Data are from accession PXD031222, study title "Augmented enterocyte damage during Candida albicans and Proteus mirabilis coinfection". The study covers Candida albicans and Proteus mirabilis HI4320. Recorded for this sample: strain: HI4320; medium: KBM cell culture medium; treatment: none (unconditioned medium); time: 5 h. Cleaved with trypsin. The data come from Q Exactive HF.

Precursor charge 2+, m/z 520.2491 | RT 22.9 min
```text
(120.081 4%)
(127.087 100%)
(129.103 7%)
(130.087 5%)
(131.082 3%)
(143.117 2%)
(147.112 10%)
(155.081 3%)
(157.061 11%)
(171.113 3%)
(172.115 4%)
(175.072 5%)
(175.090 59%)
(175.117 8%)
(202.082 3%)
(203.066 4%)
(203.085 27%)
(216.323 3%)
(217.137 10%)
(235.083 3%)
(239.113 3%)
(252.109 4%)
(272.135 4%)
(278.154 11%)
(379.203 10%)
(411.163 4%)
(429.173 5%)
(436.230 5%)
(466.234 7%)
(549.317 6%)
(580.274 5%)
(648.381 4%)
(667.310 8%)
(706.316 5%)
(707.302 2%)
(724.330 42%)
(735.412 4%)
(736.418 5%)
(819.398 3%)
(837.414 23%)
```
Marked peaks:
y1	147.112
y2	278.154
y3	379.203
y4	466.234
y5	580.274
y6	667.310
y7	724.330
y8	837.414
b2	203.085
y1-H2O	129.103
y1-NH3	130.087
y7-H2O	706.316
y7-NH3	707.302
y8-H2O	819.398
a2	175.090
internal LG-CO	143.117
internal LG	171.113
internal SN	202.082
Candidates: {"AMLGSNSTMK": "99%"}
Modifications: none
Intensity explained: 54%
Bond coverage: 8 of 9
Measured neutral mass: 1038.484 Da
Another precursor seems to contribute: SDETHNHSVLFNR, 3+, precursor 519.25. Ions: y1 175.117, b2 203.066, y3 436.230, y4 549.317, y5 648.381, y6 735.412